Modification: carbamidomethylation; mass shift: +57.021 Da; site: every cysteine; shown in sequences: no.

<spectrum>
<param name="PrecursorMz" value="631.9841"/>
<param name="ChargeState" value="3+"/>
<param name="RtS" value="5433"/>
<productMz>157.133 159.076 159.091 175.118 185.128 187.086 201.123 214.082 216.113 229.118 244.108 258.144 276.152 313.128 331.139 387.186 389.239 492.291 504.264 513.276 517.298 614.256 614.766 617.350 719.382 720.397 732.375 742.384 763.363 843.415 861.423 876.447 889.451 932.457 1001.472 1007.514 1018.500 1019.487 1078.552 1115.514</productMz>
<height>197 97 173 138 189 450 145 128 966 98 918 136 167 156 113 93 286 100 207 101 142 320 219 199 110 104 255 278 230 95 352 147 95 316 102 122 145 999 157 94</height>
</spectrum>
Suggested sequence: LRQDTQFELMDIQEK (secure, 99%)
Molecular formula: C81H132N22O28S; Calculated mass: 1892.9302 Da; Mass error: +0.1 ppm; Matched intensity: 18%; Backbone bonds with an ion: 7 of 14; Protein: Spermidine/putrescine import ATP-binding protein PotA (potG, Q5LMU4); Species: Ruegeria pomeroyi; Precursor neutral mass: 1892.930 Da
Ion assignments: 258.14: y(2)-H2O | 276.15: y(2) | 387.19: y(3)-NH3 | 513.28: b(4) | 517.30: y(4) | 742.38: b(6) | 763.36: y(6) | 876.45: y(7) | 889.45: b(7) | 1001.47: b(8)-NH3 | 1018.50: b(8)

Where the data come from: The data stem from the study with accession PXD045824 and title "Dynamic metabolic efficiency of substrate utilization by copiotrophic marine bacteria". The study's record names Alteromonas macleodii and Ruegeria pomeroyi DSS-3. For digestion, trypsin was used. Mass spectrometer: Orbitrap Fusion.